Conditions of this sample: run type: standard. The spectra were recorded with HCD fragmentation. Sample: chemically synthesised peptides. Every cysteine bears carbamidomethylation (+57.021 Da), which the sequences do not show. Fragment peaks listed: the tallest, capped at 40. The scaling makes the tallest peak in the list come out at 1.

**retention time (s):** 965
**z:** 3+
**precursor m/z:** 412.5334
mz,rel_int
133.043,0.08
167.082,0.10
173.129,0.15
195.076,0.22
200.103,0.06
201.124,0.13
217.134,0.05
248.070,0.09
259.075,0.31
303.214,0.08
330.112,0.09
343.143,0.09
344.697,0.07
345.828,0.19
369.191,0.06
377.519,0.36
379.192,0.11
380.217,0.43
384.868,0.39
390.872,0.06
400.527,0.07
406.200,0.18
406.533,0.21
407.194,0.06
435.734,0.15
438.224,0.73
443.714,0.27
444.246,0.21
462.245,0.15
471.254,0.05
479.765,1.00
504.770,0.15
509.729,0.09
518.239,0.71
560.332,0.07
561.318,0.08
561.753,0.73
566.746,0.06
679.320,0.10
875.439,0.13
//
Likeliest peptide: LSCPVTCDKR - 0.99
Modifications: only the fixed ones; Monoisotopic mass: 1234.5798 Da; Error: -1.2 ppm; Matched intensity: 41%; Bond coverage: 5 of 9; Neutral mass: 1234.578 Da
Peak identities: Imm-C(cam) = 133.043, a2 = 173.129, b2 = 201.124, y2 = 303.214, b3-H2O = 343.143, y8+++ = 345.828, prec-H2O+++ = 406.533, y7++ = 438.224, y8-NH3++ = 509.729, y8++ = 518.239, y9++ = 561.753, y5 = 679.320, y7 = 875.439